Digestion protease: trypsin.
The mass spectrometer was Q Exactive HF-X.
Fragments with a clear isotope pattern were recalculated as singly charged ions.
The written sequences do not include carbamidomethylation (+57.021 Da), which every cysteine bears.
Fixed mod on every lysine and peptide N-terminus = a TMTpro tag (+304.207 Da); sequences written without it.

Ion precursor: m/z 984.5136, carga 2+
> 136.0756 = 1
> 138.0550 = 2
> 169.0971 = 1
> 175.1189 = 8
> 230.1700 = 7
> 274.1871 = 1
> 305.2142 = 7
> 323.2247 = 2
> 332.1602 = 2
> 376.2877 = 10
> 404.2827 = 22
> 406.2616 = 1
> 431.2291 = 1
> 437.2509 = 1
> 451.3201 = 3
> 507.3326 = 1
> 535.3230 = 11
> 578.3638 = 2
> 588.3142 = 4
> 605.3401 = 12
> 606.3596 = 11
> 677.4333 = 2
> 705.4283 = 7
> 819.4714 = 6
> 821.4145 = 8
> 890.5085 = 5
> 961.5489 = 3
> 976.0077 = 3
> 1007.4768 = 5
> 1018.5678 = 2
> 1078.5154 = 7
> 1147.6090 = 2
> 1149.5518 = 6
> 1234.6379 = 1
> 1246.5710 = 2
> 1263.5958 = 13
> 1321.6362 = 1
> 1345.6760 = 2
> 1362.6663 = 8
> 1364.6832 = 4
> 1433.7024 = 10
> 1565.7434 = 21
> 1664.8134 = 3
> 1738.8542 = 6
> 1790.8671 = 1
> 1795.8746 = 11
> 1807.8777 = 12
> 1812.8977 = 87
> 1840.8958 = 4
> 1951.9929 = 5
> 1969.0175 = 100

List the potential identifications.
VMAVNAAGESEPAYVR
Conf.: 99%
Not ruled out: none

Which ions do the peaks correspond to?
175.1189 y1+
274.1871 y2+
437.2509 y3+
605.3401 y5+
821.4145 y7+
1007.4768 y9+
1078.5154 y10+
1149.5518 y11+
1263.5958 y12+
1362.6663 y13+
1433.7024 y14+
404.2827 b1+
535.3230 b2+
606.3596 b3+
705.4283 b4+
819.4714 b5+
890.5085 b6+
961.5489 b7+
1018.5678 b8+
1147.6090 b9+
1234.6379 b10+
588.3142 y5-NH3+
1246.5710 y12-NH3+
1345.6760 b11-H2O+
376.2877 a1+
507.3326 a2+
578.3638 a3+
677.4333 a4+
976.0077 precursor-NH3++
332.1602 internal-PAY
431.2291 internal-PAYV
136.0756 imm(Y)
305.2142 cleaved tag